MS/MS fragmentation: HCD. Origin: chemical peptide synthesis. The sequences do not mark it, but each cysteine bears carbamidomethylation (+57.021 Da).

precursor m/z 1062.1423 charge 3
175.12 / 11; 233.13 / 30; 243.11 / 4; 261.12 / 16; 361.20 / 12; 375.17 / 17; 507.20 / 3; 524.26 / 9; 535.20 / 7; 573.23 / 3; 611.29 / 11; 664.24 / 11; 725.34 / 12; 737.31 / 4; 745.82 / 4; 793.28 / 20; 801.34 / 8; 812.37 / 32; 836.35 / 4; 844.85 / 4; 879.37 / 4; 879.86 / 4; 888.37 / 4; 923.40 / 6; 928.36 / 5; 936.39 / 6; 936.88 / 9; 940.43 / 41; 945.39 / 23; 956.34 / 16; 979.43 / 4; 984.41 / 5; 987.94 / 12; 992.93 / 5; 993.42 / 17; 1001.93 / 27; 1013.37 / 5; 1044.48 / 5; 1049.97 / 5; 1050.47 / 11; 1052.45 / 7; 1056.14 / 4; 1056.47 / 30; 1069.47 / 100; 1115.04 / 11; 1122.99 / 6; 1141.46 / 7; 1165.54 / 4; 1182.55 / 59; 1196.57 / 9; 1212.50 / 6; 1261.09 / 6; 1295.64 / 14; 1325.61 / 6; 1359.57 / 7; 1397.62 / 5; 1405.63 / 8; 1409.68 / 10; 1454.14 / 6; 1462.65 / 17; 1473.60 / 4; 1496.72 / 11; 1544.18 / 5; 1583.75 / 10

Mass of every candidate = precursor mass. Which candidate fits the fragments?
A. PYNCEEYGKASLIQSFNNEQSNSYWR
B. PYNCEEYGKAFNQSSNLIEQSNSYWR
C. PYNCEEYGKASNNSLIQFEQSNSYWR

The answer is B, PYNCEEYGKAFNQSSNLIEQSNSYWR. The matched b and y ions number 25 for A, 38 for B and 25 for C.

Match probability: 99%
Peak identities: 175.12 = y1; 361.20 = y2; 524.26 = y3; 611.29 = y4; 725.34 = y5; 812.37 = y6; 940.43 = y7; 1069.47 = y8; 1182.55 = y9; 1295.64 = y10; 1409.68 = y11; 1496.72 = y12; 1583.75 = y13; 1115.04 = y19++; 1196.57 = y20++; 1261.09 = y21++; 1325.61 = y22++; 1405.63 = y23++; 1462.65 = y24++; 1544.18 = y25++; 261.12 = b2; 375.17 = b3; 535.20 = b4; 664.24 = b5; 793.28 = b6; 956.34 = b7; 1013.37 = b8; 1141.46 = b9; 1212.50 = b10; 1359.57 = b11; 1473.60 = b12; 737.31 = b12++; 801.34 = b13++; 844.85 = b14++; 888.37 = b15++; 945.39 = b16++; 1001.93 = b17++; 1122.99 = b19++; 923.40 = y7-NH3; 1052.45 = y8-NH3; 1165.54 = y9-NH3; 1454.14 = y24-NH3++; 836.35 = b14-NH3++; 879.37 = b15-H2O++; 879.86 = b15-NH3++; 936.39 = b16-H2O++; 936.88 = b16-NH3++; 992.93 = b17-H2O++; 993.42 = b17-NH3++; 1049.97 = b18-NH3++; 233.13 = a2; 507.20 = a4; 1056.14 = precursor-H2O+++; 1056.47 = precursor-NH3+++; 243.11 = int NQ; 1050.47 = b18-NH3++ M+1